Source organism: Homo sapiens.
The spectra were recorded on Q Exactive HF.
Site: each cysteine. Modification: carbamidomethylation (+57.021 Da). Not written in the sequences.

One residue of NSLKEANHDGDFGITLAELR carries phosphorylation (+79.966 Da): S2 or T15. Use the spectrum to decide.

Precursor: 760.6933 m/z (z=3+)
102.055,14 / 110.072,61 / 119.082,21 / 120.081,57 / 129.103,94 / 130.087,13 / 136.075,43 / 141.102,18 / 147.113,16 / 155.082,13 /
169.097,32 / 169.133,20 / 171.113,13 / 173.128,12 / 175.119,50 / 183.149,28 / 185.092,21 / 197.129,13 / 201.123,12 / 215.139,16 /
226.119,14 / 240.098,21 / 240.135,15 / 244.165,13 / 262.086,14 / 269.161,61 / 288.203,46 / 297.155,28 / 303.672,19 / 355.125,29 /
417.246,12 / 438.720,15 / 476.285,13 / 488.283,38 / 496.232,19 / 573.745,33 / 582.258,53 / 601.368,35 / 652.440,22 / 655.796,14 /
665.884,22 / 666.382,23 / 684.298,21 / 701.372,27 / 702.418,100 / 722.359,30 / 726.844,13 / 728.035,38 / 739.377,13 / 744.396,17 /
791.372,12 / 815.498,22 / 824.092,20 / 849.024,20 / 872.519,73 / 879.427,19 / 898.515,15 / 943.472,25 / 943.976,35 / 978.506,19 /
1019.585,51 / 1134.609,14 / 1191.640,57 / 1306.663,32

Assigned site S2: NS(ph)LKEANHDGDFGITLAELR. Ion evidence (y6 at 702.418, y8 at 872.519 and y11 at 1191.640) fits S2, not T15.

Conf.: 0.99
Labelled peaks: y1 +R 175.119 | y2 +L 288.203 | y3 +E 417.246 | y4 +A 488.283 | y5 +L 601.368 | y6 +T 702.418 | y7 +I 815.498 | y8 +G 872.519 | y9 +F 1019.585 | y10 +D 1134.609 | y11 +G 1191.640 | y12 +D 1306.663 | y13²⁺ +H 722.359 | y16²⁺ +EAN 879.427 | y17²⁺ +K 943.472 | b3-H3PO4 297.155 | b7-H3PO4 739.377 | b8-H3PO4²⁺ 438.720 | b9-H3PO4²⁺ 496.232 | b11-H3PO4²⁺ 582.258 | b12-H3PO4²⁺ 655.796 | b13-H3PO4²⁺ 684.298 | b15-H3PO4²⁺ 791.372 | p-H3PO4³⁺ 728.035 | internal GI 171.113 | internal IT-H2O 197.129 | internal IT 215.139 | E immonium 102.055 | H immonium 110.072 | F immonium 120.081 | y17²⁺ iso1 943.976